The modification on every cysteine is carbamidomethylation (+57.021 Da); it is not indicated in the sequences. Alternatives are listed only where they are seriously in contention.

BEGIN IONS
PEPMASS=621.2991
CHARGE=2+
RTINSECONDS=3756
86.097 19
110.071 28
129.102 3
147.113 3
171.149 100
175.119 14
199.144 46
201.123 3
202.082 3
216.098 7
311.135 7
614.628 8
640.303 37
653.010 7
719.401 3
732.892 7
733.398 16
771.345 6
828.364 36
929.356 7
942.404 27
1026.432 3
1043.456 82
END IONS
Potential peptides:
#1 VVTNGMSQYSR	secure, 99%
PTMs: none | Elemental formula: C51H84N16O18S | Explained intensity: 77% | Cleavages seen: 6 of 10
Peak assignments: 175.119: y1 | 640.303: y5 | 771.345: y6 | 828.364: y7 | 942.404: y8 | 1043.456: y9 | 199.144: b2 | 1026.432: y9-NH3 | 171.149: a2 | 201.123: VT internal | 216.098: TN internal

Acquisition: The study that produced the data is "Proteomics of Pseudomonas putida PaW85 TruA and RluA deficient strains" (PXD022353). The specimen is from Pseudomonas putida KT2440. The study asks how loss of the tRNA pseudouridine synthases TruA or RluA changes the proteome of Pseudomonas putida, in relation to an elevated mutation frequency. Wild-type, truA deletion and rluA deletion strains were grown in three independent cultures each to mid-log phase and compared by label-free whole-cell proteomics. Sample conditions: strain: PaW85 (KT2440 isogenic); material: whole cells; genotype: truA deletion; medium: M9 glucose + casamino acids; time: mid-log phase. Cleaved with trypsin. The spectra were recorded on LTQ Orbitrap XL.